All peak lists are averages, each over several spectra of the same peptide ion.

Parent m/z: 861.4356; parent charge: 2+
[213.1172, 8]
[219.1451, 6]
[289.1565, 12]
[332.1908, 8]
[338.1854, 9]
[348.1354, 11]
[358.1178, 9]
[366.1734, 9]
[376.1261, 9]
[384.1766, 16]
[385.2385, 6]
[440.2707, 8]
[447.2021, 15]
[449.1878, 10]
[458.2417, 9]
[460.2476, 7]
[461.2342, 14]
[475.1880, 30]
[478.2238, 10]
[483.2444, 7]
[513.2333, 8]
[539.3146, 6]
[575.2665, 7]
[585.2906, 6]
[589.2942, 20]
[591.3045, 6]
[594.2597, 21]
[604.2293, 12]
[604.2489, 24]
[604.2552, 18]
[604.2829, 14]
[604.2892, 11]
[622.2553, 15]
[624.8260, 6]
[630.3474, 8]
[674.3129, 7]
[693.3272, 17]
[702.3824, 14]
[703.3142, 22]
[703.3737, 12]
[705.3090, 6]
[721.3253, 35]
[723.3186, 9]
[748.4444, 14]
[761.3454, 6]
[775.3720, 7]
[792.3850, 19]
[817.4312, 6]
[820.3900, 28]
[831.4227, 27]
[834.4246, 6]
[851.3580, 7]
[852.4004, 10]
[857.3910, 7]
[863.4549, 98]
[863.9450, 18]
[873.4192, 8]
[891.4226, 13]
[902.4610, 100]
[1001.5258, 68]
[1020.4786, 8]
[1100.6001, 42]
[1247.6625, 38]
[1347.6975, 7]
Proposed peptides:
#1 GGTC(+57.02)VFVVAELQATNR	secure, 99%
Interpreted peaks: 902.4610: y8, 1001.5258: y9, 1100.6001: y10, 1247.6625: y11, 721.3253: b7, 475.1880: b5, 820.3900: b8, 831.4227: y7, 703.3142: b7-18, 594.2597: a6, 589.2942: y5, 604.2552: b6-18, 693.3272: a7, 447.2021: a5, 622.2553: b6, 702.3824: y6, 461.2342: y4, 891.4226: b9, 289.1565: y2, 703.3737: y6+i, 348.1354: a4, 852.4004: parent-18^2, 358.1178: b4-18, 376.1261: b4, 873.4192: b9-18, 1020.4786: b10

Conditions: Organism: Zea mays. The method of fragmentation was CID.